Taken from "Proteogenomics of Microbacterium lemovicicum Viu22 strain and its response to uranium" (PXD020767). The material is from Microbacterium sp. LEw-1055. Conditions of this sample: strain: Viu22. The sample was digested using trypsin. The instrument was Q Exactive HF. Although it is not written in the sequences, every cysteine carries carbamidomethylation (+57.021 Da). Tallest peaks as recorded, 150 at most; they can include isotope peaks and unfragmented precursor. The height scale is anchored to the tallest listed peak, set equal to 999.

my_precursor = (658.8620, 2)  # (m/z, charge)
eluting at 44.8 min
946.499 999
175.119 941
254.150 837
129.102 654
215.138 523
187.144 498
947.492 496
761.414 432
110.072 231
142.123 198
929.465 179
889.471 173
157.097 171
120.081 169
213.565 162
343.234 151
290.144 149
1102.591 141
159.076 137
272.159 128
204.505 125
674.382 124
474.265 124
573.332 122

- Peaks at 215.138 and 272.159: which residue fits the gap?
  A gap of 57.021 fits glycine (G), residue mass 57.021.

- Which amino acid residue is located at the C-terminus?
  That is arginine (R).

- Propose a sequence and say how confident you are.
  1. LTGVGQSTVAIDR (prob. 0.99)

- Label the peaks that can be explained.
  129.10 is internal GV-CO, 157.10 is internal GV, 159.08 is internal TG, 175.12 is y1, 187.14 is a2, 215.14 is b2, 254.15 is b3-H2O, 272.16 is b3, 290.14 is y2, 474.27 is y4, 573.33 is y5, 674.38 is y6, 761.41 is y7, 889.47 is y8, 929.47 is y9-NH3, 946.50 is y9, 1102.59 is y11